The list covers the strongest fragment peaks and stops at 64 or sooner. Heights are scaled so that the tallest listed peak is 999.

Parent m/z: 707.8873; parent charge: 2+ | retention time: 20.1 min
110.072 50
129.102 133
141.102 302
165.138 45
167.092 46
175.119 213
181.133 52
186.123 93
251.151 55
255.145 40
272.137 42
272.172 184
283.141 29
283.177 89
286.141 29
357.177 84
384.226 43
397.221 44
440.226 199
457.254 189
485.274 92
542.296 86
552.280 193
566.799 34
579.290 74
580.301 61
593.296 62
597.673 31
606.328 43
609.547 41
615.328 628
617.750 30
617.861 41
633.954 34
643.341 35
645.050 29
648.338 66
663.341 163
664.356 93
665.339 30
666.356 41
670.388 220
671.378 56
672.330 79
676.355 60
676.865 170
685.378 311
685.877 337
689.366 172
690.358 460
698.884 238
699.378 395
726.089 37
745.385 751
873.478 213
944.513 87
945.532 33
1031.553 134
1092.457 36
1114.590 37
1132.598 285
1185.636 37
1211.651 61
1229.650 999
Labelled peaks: y1 (175.119); y2-NH3 (255.145); y2 (272.172); b2 (283.177); internal PTS (286.141); internal PTSA (357.177); b3 (384.226); internal PTSAK (485.274); b5 (542.296); y11 2+ (566.799); y12-H2O 2+ (606.328); y12 2+ (615.328); y6 (648.338); b6 (670.388); precursor-H2O 2+ (698.884); precursor-NH3 2+ (699.378); y7 (745.385); y8 (873.478); y9 (944.513); y10 (1031.553); y11-H2O (1114.590); y11 (1132.598); y12-H2O (1211.651); y12 (1229.650)
Ranked matches:
#1 K[+57.0215]PTSAKPSSTTPR, tentative, 50%
#2 [+57.0215]-KPTSAKPSSTTPR, tentative, 40%
Localization is not certain.
From protein: Microtubule-associated protein 4 (MAP4, P27816)
Position in protein: 907-919

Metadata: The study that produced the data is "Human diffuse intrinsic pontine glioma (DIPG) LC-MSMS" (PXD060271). Organism: Homo sapiens. The sample: material: cells; extract: anti-Flag immunoprecipitation. Digestion protease: trypsin. The fragmentation method was HCD, and the measurements were made on Q Exactive HF.